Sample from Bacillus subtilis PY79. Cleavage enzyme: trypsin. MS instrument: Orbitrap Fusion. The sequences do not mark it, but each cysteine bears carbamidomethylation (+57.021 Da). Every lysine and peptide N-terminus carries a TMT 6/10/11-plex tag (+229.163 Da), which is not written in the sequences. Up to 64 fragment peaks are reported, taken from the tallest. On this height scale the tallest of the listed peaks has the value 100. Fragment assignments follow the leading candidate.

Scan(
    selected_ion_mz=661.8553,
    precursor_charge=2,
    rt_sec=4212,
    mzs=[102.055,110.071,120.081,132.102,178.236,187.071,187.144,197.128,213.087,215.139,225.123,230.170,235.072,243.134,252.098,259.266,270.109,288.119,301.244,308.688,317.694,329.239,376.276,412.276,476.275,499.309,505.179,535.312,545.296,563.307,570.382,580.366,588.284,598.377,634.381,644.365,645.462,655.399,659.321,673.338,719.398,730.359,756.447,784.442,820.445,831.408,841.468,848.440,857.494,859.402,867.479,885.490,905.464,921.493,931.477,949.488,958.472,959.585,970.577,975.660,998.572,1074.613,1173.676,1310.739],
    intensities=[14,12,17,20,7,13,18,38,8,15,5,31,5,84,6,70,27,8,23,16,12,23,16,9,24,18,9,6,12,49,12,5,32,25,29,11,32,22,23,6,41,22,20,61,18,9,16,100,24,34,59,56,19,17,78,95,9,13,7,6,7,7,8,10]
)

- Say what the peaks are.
  132.102: y1 +L, 329.239: b1 +V, 476.275: b2 +M[Oxidation], 563.307: b3 +S, 719.398: b5 +VG, 848.440: b6 +E, 949.488: b7 +T, 243.134: y2-H2O, 412.276: b2-CH4SO, 499.309: b3-CH4SO, 545.296: b3-H2O, 598.377: b4-CH4SO, 644.365: b4-H2O, 655.399: b5-CH4SO, 784.442: b6-CH4SO, 885.490: b7-CH4SO, 931.477: b7-H2O, 998.572: b8-CH4SO, 301.244: a1, 535.312: a3, 820.445: a6, 921.493: a7, 270.109: internal GET-H2O, 288.119: internal GET, 102.055: immonium E, 230.170: tag ion

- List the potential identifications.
  VM[Oxidation]SVGETIEL [confident, 99%]
Another precursor seems to contribute: ENDAAEVFIDHVDQADIRK [z=4] - 376.276: y1, 588.284: b3, 645.462: y3, 659.321: b4, 730.359: b5, 859.402: b6, 958.472: b7, 959.585: y6, 1074.613: y7, 1173.676: y8, 1310.739: y9